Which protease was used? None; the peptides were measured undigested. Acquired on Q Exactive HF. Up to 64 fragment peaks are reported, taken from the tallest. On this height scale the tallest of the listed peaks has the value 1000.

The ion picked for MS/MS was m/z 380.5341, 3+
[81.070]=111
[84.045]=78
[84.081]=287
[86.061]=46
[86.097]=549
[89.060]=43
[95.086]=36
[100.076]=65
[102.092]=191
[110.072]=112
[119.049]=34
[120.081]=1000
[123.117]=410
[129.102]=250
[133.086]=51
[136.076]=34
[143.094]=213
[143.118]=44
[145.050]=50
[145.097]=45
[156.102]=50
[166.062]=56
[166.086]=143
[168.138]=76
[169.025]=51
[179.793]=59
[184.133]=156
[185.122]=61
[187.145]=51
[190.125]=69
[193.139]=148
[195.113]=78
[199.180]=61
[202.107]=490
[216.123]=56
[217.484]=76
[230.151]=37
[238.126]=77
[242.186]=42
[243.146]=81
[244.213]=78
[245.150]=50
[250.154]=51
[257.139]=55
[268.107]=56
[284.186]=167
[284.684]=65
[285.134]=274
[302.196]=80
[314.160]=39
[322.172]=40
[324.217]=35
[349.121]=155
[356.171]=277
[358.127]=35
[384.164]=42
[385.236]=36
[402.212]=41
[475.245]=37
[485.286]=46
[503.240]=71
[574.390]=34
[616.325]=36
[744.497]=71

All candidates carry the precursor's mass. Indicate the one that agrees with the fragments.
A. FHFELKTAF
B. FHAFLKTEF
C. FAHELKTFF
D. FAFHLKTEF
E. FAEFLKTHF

Answer: B
Matched b and y ions by option: 2 for A, 5 for B, 2 for C, 3 for D and 1 for E.

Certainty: 98%
Peak assignments:
120.081,imm(F)
86.097,imm(L/I)
84.081,imm(K-NH3)
356.171,b3
285.134,b2
166.086,y1
110.072,imm(H)
84.045,imm(E-H2O)
503.240,b4
257.139,a2
475.245,a4
616.325,b5